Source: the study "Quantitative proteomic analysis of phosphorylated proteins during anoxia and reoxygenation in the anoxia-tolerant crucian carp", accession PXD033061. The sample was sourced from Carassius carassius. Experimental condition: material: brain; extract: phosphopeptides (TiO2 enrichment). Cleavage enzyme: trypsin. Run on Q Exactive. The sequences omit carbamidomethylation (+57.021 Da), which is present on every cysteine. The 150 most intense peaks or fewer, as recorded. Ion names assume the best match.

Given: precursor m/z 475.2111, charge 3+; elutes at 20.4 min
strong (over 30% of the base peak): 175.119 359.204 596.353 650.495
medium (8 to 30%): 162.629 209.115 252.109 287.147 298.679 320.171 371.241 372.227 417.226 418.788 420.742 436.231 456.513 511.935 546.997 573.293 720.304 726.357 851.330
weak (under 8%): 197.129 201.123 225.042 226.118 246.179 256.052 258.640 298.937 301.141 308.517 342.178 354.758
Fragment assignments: 175.119 y1, 359.204 y3, 720.304 y6, 851.330 y7, 252.109 b2, 436.231 b4, 573.293 b5, 287.147 b5++, 342.178 y3-NH3
Top candidate: HNIAHMDMDPSR, firm, 99%
Mods: none | Formula: C57H90N20O19S2 | Mass error: -1.3 ppm | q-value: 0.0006